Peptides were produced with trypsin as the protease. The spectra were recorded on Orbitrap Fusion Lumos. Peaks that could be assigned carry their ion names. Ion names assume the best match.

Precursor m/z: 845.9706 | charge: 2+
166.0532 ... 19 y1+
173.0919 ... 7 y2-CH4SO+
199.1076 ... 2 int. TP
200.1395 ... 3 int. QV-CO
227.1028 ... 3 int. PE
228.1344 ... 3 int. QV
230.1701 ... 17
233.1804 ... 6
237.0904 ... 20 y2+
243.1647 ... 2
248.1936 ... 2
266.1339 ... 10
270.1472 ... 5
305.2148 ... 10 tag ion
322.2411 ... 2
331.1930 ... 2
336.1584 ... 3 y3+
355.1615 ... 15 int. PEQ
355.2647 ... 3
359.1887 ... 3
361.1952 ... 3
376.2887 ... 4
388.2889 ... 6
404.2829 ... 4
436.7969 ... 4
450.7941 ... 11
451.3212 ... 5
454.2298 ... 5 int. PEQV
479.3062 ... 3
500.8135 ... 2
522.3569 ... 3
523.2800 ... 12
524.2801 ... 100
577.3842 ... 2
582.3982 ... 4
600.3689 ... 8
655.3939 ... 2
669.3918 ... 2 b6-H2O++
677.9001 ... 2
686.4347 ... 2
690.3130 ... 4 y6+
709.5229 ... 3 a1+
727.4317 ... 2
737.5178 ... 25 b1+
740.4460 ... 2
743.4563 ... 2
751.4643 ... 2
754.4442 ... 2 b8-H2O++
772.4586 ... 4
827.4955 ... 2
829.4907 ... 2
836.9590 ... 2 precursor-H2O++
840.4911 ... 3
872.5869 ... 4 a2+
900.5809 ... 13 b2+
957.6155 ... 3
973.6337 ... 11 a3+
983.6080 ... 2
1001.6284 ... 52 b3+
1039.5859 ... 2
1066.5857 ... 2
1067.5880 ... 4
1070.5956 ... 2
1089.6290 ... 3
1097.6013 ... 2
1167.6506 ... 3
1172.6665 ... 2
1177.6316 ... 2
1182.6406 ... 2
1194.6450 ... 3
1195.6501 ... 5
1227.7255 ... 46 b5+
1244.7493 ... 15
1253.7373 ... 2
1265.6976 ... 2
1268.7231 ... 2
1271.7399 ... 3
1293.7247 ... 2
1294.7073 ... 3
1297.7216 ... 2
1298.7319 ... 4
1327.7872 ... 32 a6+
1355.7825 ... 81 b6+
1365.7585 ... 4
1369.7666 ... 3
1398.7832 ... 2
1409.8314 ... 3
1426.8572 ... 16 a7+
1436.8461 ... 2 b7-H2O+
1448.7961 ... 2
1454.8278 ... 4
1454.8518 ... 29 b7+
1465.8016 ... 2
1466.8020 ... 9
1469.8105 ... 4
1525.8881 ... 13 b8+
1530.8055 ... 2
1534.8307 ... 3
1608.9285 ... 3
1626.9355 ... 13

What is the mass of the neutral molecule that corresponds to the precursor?
In daltons, 1689.927, from (m/z − 1.00728) × 2.

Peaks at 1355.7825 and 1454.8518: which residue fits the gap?
For a gap of 99.0693, the match is valine (V), with residue mass 99.0684.

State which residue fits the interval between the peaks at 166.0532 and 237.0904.
The residue matching the gap of 71.0372 is alanine (A), residue mass 71.0371.

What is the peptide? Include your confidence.
  (tmtpro)-K(tmtpro)YTPEQVAM(ox)	0.99

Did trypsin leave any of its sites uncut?
Count: 1. Location: after K1.

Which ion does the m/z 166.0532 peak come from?
That's y1+ at m/z 166.0532, in other words the last residue (M), charge 1+.

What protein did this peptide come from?
Fructose-bisphosphate aldolase B (Aldob, Q91Y97), residues 243 to 251.

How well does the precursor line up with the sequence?
The calculated m/z comes out at 845.9701, for an error of +0.6 ppm.